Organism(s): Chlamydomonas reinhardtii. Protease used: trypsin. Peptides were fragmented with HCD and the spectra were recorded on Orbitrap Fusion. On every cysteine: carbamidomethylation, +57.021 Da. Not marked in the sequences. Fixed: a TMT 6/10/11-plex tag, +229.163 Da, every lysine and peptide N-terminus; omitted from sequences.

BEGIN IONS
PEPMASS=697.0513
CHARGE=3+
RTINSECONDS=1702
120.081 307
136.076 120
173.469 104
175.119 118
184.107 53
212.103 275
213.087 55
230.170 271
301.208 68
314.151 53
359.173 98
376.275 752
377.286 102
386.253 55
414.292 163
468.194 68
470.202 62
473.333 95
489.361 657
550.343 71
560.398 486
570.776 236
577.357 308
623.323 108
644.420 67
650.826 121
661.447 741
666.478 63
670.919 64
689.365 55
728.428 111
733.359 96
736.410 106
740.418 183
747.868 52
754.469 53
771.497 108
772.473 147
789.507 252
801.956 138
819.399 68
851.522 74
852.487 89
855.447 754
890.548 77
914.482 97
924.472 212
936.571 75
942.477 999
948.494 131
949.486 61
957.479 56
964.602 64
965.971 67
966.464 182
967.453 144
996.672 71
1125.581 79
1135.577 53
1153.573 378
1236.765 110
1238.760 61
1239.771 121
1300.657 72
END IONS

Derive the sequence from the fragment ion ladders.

The precursor is at m/z 697.0513, its charge is 3+, and its neutral mass is 2088.132 Da.

y ions: C-terminus first, starting mass water plus a proton (19.018):
y1 376.275: +357.257 = K(+229.16)
y2 489.361: +113.086 = L/I
y3 560.398: +71.037 = A
y4 661.447: +101.049 = T
y5 789.507: +128.060 = Q
y6 936.571: +147.064 = F
Gap from the last y ion to MH+: 1152.57 = a stretch that the mass alone does not identify

Starting from a proton (1.007), the b series reads from the N-terminus:
b1 301.208: +300.201 = A with the terminal +229.16
b2 414.292: +113.084 = L/I
b3 577.357: +163.065 = Y
b4 740.418: +163.061 = Y
b5 855.447: +115.029 = D
b6 942.477: +87.030 = S
b8 1153.573: +211.096 = a gap that could be N + P

Sequence with mass gaps: ALYYDS<211.096>FQTALK. L stands for leucine or isoleucine, which have the same mass.

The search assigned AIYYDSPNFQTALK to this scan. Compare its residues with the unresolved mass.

PN weighs 211.096, for the gap of 211.096.
Whole peptide: calculated 2088.130 Da, measured 2088.132.

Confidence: confident
Fragment assignments:
376.275,y1
489.361,y2
560.398,y3
661.447,y4
789.507,y5
936.571,y6
301.208,b1
414.292,b2
577.357,b3
740.418,b4
855.447,b5
942.477,b6
1153.573,b8
644.420,y4-NH3
771.497,y5-H2O
772.473,y5-NH3
386.253,y5-H2O++
924.472,b6-H2O
914.482,a6
1125.581,a8
184.107,internal-PN-CO
212.103,internal-PN
359.173,internal-PNF
120.081,F immonium
136.076,Y immonium
230.170,tag ion